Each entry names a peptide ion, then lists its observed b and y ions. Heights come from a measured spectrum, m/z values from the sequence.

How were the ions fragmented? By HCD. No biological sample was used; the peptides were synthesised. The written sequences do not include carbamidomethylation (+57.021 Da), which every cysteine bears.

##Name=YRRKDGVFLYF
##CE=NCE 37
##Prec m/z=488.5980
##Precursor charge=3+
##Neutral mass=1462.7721
[166.086] 1000 <y1>
[302.688] 30 <b4^2>
[320.172] 20 <b2>
[329.150] 150 <y2>
[360.201] 260 <b5^2>
[388.712] 90 <b6^2>
[438.246] 190 <b7^2>
[442.234] 20 <y3>
[476.273] 30 <b3>
[511.780] 980 <b8^2>
[568.322] 980 <b9^2>
[649.854] 240 <b10^2>
[650.862] 40 <y10^2>
[719.395] 20 <b5>
[776.416] 20 <b6>
[875.485] 30 <b7>
[1022.553] 50 <b8>
[1135.637] 20 <b9>

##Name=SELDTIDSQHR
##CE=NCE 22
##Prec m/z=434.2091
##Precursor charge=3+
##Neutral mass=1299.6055
[175.119] 20 <y1>
[217.082] 360 <b2>
[264.138] 20 <y4^2>
[312.178] 20 <y2>
[321.651] 20 <y5^2>
[330.166] 70 <b3>
[378.193] 40 <y6^2>
[428.717] 180 <y7^2>
[440.236] 10 <y3>
[445.193] 10 <b4>
[486.231] 310 <y8^2>
[527.268] 70 <y4>
[542.773] 1000 <y9^2>
[546.241] 10 <b5>
[607.294] 60 <y10^2>
[642.295] 170 <y5>
[755.379] 50 <y6>
[856.427] 40 <y7>
[971.454] 20 <y8>

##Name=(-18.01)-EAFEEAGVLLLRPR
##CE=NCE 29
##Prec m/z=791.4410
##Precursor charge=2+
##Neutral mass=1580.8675
[175.119] 130 <y1>
[272.172] 450 <y2>
[330.145] 250 <b3>
[428.273] 150 <y3>
[433.800] 80 <y7^2>
[459.187] 300 <b4>
[462.311] 140 <y8^2>
[497.830] 1000 <y9^2>
[541.357] 110 <y4>
[562.351] 810 <y10^2>
[588.230] 260 <b5>
[626.872] 140 <y11^2>
[654.441] 130 <y5>
[659.267] 220 <b6>
[700.406] 110 <y12^2>
[716.289] 360 <b7>
[767.525] 270 <y6>
[815.357] 310 <b8>
[866.593] 40 <y7>
[923.615] 230 <y8>
[928.441] 90 <b9>
[994.652] 120 <y9>
[1123.695] 60 <y10>
[1310.710] 220 <b12>